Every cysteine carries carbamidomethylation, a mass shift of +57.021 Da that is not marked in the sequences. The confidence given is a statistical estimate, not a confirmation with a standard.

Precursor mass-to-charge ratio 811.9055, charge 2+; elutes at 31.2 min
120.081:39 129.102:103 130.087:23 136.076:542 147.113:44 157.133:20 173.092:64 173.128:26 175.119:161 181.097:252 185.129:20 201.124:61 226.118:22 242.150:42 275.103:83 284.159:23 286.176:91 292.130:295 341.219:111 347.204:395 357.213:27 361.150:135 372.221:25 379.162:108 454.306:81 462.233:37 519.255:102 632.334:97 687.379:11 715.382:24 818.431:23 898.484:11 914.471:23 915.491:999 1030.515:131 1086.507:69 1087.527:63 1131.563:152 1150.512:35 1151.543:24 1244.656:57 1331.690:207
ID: YQSLTDPSVLGDATR
ID confidence: 0.99
Other contenders: none found
Mods: none; Error: +1.0 ppm; Explained intensity: 78%; Bond coverage: 11 of 14; Taxon: Leishmania mexicana; Precursor neutral mass: 1621.796 Da; Residues the ladder does not order: Y1-Q2, S8-V9, A13-T14
Peak assignments:
y9: 915.491
Y immonium: 136.076
y3: 347.204
b2: 292.130
y13: 1331.690
y1: 175.119
y11: 1131.563
b3-H2O: 361.150
y10: 1030.515
b3: 379.162
y5: 519.255
y6: 632.334
b2-NH3: 275.103
AT internal: 173.092
b10-NH3: 1087.527
SL internal: 201.124
y12: 1244.656
y4: 462.233
SVLG internal: 357.213
SL-CO internal: 173.128
y8: 818.431
PSV internal: 284.159

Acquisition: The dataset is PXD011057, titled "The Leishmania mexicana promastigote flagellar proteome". The sample was obtained from Leishmania mexicana MHOM/GT/2001/U1103. Recorded for this sample: run type: fraction series; time: promastigote stage; material: deflagellated cell bodies; extract: detergent-soluble (1% octylglucoside supernatant); fraction: gel slice 3. Digest: trypsin. The instrument in this experiment was Q Exactive.